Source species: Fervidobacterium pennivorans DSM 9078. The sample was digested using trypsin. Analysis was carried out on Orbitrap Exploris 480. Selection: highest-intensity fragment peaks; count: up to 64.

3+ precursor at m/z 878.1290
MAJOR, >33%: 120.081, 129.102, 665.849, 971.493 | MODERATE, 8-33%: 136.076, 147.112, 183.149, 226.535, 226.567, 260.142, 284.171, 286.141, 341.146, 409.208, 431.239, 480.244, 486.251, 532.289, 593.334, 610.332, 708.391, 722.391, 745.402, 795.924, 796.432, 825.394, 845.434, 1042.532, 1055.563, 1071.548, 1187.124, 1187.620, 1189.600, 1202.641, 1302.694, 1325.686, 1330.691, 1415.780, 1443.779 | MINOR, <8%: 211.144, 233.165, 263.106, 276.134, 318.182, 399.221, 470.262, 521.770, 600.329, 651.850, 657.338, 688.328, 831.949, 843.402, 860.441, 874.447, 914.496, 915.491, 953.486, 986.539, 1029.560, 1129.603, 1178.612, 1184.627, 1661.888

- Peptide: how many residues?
  It contains 22 residues.

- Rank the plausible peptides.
  MKDSNLRPIFQIFAPENVTFHK, 99%

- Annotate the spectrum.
  129.102 [y1-H2O], 971.493 [y8], 665.849 [b11^2], 120.081 [immonium F], 1189.600 [y10], 1187.620 [y20^2 13C], 1042.532 [y9], 486.251 [y8^2], 722.391 [b12^2], 1187.124 [y20^2], 284.171 [y2], 1302.694 [y11], 532.289 [y4], 1330.691 [b11], 147.112 [y1], 341.146 [internal PEN], 1202.641 [b10], 1443.779 [b12], 745.402 [y6], 796.432 [b13^2 13C], 260.142 [b2], 1415.780 [a12], 183.149 [internal PI-CO], 431.239 [y3], 845.434 [b7], 1055.563 [b9], 795.924 [b13^2], 1184.627 [b10-H2O], 1661.888 [b14], 211.144 [internal PI], 1129.603 [y19^2], 688.328 [internal PENVTF], 651.850 [y11^2], 521.770 [y9^2], 657.338 [b11-NH3^2], 1178.612 [y20-NH3^2], 953.486 [y8-H2O], 276.134 [internal FQ], 874.447 [y7]

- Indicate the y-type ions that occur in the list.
  y1, y2, y3, y4, y6, y7, y8, y9, y10, y11, y19 and y20.